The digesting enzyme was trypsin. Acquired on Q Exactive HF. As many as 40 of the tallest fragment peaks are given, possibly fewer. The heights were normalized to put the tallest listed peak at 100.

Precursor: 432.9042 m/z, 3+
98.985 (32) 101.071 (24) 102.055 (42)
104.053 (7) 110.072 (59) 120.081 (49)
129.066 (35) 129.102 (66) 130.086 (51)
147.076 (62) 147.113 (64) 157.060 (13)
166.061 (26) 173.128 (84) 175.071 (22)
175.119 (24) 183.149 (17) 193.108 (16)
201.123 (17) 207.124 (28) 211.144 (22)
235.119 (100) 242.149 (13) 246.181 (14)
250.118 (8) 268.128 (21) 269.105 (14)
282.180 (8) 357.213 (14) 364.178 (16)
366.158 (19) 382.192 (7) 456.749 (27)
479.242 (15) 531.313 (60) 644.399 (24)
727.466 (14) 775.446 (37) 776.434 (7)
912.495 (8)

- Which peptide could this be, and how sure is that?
  SSLPHMLPSTVK, probability 99%

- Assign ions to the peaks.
  104.053 [imm. M]; 110.072 [imm. H]; 129.102 [y1-H2O]; 130.086 [y1-NH3]; 147.076 [a2]; 147.113 [y1]; 157.060 [b2-H2O]; 175.071 [b2]; 246.181 [y2]; 366.158 [internal-PHM]; 382.192 [internal-HML]; 456.749 [y8++]; 479.242 [internal-LPHM]; 531.313 [y5]; 644.399 [y6]; 912.495 [y8]